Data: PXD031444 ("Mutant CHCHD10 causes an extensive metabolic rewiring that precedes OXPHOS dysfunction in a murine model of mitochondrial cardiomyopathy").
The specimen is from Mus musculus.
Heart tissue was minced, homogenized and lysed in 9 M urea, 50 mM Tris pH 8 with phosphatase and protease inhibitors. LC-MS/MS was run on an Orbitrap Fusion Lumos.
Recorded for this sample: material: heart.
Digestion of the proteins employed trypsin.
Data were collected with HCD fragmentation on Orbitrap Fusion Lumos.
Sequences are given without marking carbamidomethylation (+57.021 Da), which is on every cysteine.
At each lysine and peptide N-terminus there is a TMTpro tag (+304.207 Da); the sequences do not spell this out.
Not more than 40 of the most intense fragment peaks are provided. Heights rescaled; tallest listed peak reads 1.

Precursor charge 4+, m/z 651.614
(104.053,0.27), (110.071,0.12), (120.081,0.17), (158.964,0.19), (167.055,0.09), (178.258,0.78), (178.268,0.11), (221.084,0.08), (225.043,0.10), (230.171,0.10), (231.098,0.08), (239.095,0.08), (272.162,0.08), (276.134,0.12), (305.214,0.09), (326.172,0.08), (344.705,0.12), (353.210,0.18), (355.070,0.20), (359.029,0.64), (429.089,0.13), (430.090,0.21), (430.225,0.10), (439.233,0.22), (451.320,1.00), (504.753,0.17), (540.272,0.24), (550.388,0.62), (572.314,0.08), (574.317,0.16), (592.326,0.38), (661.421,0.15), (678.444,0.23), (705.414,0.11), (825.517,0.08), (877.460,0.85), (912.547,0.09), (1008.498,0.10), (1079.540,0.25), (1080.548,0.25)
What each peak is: 104.053 (Imm-M), 120.081 (Imm-F), 231.098 (int. TE), 272.162 (int. GTI), 276.134 (int. FQ), 305.214 (cleaved tag), 451.320 (y1), 550.388 (y2), 574.317 (b3-H2O), 592.326 (b3), 661.421 (y3-NH3), 678.444 (y3), 705.414 (b4), 825.517 (y4), 877.460 (b6), 912.547 (y5), 1008.498 (b7), 1079.540 (b8), 1080.548 (b8 13C)
Peptide call: EGTIGDMAVLGITESFQVK
Posterior probability: 0.99
Mods: only the fixed ones
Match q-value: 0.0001
Protein match: T-complex protein 1 subunit beta (Cct2, P80314)
Protein's organism: Mus musculus